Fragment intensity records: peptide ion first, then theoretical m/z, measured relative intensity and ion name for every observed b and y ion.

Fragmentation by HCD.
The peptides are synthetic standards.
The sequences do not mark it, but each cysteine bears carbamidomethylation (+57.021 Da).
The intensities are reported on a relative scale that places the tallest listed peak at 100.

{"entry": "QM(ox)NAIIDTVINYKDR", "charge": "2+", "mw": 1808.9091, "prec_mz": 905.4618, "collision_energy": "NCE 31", "ions": [[175.119, 18, "y1"], [276.101, 19, "b2"], [290.146, 9, "y2"], [390.144, 9, "b3"], [418.241, 9, "y3"], [461.181, 19, "b4"], [574.265, 15, "b5"], [581.304, 8, "y4"], [618.833, 6, "y10²⁺"], [687.349, 2, "b6"], [695.347, 26, "y5"], [767.915, 3, "y13²⁺"], [808.431, 31, "y6"], [841.433, 9, "y14²⁺"], [907.500, 19, "y7"], [1008.547, 37, "y8"], [1123.574, 71, "y9"], [1236.658, 100, "y10"], [1349.742, 32, "y11"], [1420.779, 10, "y12"], [1534.822, 15, "y13"]]}

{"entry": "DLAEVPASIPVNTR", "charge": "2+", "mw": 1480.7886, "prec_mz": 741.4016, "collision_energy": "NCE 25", "ions": [[175.119, 1, "y1"], [229.118, 6, "b2"], [276.167, 1, "y2"], [300.155, 16, "b3"], [390.210, 1, "y3"], [429.198, 38, "b4"], [477.772, 9, "y9²⁺"], [489.278, 1, "y4"], [527.306, 5, "y10²⁺"], [528.266, 25, "b5"], [586.331, 17, "y5"], [625.319, 1, "b6"], [627.346, 1, "y12²⁺"], [696.356, 1, "b7"], [699.415, 2, "y6"], [783.388, 1, "b8"], [786.447, 3, "y7"], [857.484, 2, "y8"], [896.472, 2, "b9"], [954.537, 100, "y9"], [1053.605, 6, "y10"], [1182.648, 2, "y11"], [1253.685, 1, "y12"]]}

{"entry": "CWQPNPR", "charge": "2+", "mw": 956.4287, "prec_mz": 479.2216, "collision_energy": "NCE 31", "ions": [[175.119, 13, "y1"], [272.172, 14, "y2"], [347.117, 21, "b2"], [386.215, 2, "y3"], [399.206, 2, "y6²⁺"], [475.176, 11, "b3"], [483.267, 100, "y4"], [611.326, 42, "y5"], [797.405, 9, "y6"]]}

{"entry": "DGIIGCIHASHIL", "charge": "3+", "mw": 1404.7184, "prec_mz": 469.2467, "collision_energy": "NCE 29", "ions": [[132.102, 13, "y1"], [173.056, 8, "b2"], [245.186, 15, "y2"], [286.140, 28, "b3"], [339.190, 3, "y6²⁺"], [382.245, 2, "y3"], [395.732, 3, "y7²⁺"], [399.224, 1, "b4"], [475.747, 11, "y8²⁺"], [504.258, 86, "y9²⁺"], [540.314, 8, "y5"], [560.800, 100, "y10²⁺"], [581.277, 6, "b11²⁺"], [617.342, 5, "y11²⁺"], [645.853, 3, "y12²⁺"], [677.373, 15, "y6"], [790.457, 6, "y7"], [950.488, 1, "y8"], [1007.509, 5, "y9"]]}